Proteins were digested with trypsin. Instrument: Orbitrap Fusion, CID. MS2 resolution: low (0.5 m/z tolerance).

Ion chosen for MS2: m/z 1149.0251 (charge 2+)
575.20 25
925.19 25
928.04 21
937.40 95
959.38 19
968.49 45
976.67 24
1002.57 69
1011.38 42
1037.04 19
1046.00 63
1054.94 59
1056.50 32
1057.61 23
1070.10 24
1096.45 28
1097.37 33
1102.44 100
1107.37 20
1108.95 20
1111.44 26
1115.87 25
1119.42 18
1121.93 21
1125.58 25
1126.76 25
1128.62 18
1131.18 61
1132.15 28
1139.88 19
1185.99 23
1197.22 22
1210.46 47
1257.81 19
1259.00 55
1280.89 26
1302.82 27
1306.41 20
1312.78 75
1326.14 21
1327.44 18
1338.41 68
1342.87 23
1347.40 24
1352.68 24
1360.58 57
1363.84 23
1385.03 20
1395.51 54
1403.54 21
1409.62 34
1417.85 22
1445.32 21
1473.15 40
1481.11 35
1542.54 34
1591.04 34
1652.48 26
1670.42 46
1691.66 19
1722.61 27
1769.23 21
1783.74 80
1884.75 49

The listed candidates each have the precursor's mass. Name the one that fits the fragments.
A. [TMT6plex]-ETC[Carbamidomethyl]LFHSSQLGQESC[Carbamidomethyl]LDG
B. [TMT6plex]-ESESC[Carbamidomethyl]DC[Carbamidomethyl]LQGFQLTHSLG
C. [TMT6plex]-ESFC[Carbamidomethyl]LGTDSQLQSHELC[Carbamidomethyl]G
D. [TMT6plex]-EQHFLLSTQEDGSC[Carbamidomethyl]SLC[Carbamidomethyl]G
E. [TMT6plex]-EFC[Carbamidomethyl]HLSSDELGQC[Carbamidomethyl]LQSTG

Answer: B

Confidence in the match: secure
Annotated peaks:
b6 937.40
b13 1783.74
b9 1338.41
b16^2+ 1054.94
y12 1360.58
b10 1395.51
b14 1884.75
b8 1210.46
b15^2+ 1011.38
b11 1542.54
b7 1097.37
y15 1722.61
b17^2+ 1111.44
b3 575.20
y9 959.38
parent-H2O^2+ 1139.88